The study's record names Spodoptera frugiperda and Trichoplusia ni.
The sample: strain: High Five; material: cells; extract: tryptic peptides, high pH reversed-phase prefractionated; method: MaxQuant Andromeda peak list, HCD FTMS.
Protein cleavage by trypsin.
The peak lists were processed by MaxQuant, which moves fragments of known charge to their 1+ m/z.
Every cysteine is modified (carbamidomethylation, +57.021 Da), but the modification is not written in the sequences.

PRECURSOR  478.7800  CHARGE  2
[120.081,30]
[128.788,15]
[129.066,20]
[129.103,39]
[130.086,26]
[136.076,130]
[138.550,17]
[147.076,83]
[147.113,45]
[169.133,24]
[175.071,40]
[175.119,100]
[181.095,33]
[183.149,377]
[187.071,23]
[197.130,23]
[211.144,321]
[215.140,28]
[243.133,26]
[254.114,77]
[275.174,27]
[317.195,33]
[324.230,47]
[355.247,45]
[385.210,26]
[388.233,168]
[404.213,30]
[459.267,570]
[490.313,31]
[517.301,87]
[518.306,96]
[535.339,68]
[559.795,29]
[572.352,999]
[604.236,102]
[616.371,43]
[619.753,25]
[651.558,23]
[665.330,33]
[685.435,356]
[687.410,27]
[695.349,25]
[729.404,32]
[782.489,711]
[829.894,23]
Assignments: 175.12 y1 +R; 317.20 y3 +AA; 388.23 y4 +A; 459.27 y5 +A; 572.35 y6 +L; 685.44 y7 +L; 782.49 y8 +P; 175.07 b2 +SS; 385.21 b4 +PL; 254.11 b3-H2O; 147.08 a2; 183.15 internal-PL-CO; 211.14 internal-PL; 324.23 internal-PLL
First choice: SSPLLAAAAR
Confidence: 0.99
Other candidates: nothing close
PTMs: none | Elemental formula: C41H73N13O13 | Theoretical neutral mass: 955.5451 Da | Explained intensity: 76% | Bond coverage: 7 of 9 | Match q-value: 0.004 | Stretches of unproven order: none